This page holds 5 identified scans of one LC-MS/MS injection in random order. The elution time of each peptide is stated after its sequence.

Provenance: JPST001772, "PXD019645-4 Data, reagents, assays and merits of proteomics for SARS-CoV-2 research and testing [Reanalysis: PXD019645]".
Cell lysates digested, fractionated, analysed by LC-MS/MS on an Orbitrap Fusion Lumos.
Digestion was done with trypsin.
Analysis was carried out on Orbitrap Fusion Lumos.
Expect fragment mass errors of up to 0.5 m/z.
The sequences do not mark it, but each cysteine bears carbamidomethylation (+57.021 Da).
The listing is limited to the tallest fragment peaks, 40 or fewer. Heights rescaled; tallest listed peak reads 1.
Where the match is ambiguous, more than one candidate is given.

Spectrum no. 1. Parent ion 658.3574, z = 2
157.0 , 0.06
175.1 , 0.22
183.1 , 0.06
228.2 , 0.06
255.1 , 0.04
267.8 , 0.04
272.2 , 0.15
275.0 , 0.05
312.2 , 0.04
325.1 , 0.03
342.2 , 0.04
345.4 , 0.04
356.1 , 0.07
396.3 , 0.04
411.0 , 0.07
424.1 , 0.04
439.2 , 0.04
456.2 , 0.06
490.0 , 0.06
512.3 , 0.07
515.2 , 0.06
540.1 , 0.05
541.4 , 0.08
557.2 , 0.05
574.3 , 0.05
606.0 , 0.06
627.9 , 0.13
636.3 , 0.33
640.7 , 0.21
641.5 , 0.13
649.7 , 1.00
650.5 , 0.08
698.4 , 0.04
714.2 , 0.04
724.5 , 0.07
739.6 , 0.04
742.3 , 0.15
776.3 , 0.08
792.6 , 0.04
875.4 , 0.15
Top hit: RANVVTTPSTNR 0.99
Identified fragments: 175.1 y1, 574.3 y5, 776.3 y7, 875.4 y8, 228.2 b2, 342.2 b3, 540.1 b5, 742.3 b7, 157.0 y1-H2O, 272.2 y2-NH3, 557.2 y5-NH3, 325.1 b3-NH3, 424.1 b4-NH3, 724.5 b7-H2O, 512.3 a5, 649.7 precursor-H2O++
Eluted at 3.6 min

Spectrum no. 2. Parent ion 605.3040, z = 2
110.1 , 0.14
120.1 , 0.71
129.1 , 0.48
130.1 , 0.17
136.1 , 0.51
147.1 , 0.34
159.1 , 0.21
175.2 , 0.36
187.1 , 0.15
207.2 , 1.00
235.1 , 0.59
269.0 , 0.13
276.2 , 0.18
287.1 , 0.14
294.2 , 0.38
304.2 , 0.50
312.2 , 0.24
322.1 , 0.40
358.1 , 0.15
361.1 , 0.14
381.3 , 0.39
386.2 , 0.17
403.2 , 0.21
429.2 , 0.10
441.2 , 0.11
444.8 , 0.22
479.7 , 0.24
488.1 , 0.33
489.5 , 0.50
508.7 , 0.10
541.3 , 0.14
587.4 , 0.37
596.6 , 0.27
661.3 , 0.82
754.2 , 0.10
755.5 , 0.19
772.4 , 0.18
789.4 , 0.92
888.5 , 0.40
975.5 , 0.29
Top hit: AYSVQGDKWR 0.99
Identified fragments: 175.2 y1, 361.1 y2, 489.5 y3, 661.3 y5, 789.4 y6, 888.5 y7, 444.8 y7++, 975.5 y8, 235.1 b2, 322.1 b3, 772.4 y6-NH3, 386.2 y6-H2O++, 304.2 b3-H2O, 403.2 b4-H2O, 207.2 a2, 294.2 a3, 596.6 precursor-H2O++, 136.1 imm. Y, 159.1 imm. W
Eluted at 5.3 min

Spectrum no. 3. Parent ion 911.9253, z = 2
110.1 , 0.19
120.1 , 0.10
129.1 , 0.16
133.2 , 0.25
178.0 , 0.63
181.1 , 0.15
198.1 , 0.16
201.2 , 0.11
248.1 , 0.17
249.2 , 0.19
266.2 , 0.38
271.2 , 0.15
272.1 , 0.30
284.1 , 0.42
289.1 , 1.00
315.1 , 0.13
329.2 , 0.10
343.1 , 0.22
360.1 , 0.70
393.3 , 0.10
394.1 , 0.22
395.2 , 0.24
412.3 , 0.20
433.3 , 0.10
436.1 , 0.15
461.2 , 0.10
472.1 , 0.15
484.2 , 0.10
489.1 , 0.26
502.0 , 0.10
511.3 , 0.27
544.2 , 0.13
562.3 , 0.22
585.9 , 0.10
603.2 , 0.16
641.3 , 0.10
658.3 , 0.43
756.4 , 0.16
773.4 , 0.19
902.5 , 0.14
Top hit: CQAEFTALEDFVQHK 0.99
Identified fragments: 284.1 y2, 412.3 y3, 511.3 y4, 658.3 y5, 773.4 y6, 902.5 y7, 289.1 b2, 360.1 b3, 489.1 b4, 129.1 y1-H2O, 266.2 y2-H2O, 395.2 y3-NH3, 756.4 y6-NH3, 272.1 b2-NH3, 343.1 b3-NH3, 472.1 b4-NH3, 133.2 a1, 461.2 a4, 110.1 imm. H, 120.1 imm. F
Eluted at 12.3 min

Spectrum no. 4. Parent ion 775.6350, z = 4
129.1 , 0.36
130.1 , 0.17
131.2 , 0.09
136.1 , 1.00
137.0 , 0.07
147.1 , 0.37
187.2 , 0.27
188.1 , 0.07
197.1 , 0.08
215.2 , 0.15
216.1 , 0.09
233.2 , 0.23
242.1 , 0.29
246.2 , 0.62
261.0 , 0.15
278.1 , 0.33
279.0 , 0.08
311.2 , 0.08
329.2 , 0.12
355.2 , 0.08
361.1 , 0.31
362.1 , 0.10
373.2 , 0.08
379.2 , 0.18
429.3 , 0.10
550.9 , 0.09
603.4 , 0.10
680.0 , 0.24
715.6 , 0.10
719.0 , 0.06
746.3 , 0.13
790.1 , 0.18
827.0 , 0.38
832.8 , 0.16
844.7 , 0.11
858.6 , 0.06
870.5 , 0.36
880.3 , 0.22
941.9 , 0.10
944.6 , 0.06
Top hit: YNTILQMYGEKAEEAEELRLDLEDVK 0.99
Identified fragments: 147.1 y1, 246.2 y2, 361.1 y3, 603.4 y5, 550.9 y9++, 680.0 y11++, 715.6 y12++, 844.7 y14++, 880.3 y15++, 746.3 y19+++, 790.1 y20+++, 870.5 y22+++, 278.1 b2, 379.2 b3, 129.1 y1-H2O, 261.0 b2-NH3, 827.0 b14-H2O++, 136.1 imm. Y
Eluted at 14.2 min

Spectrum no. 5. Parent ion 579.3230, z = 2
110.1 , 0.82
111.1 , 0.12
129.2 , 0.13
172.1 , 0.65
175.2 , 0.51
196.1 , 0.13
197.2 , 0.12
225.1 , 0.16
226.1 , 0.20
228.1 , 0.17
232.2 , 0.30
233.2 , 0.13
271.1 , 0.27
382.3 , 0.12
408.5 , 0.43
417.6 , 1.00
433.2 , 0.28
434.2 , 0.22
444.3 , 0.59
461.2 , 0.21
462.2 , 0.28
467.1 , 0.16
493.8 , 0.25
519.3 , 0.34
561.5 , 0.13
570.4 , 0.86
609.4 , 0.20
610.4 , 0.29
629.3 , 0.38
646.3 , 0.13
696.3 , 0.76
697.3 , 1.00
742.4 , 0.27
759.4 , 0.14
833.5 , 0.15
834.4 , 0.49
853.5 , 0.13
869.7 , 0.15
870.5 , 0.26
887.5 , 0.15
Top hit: GNVQISDLRR 0.99
Identified fragments: 175.2 y1, 444.3 y3, 646.3 y5, 759.4 y6, 887.5 y7, 493.8 y8++, 172.1 b2, 271.1 b3, 742.4 y6-NH3, 870.5 y7-NH3, 382.3 b4-NH3, 696.3 b7-H2O, 570.4 precursor-H2O++
Eluted at 5.5 min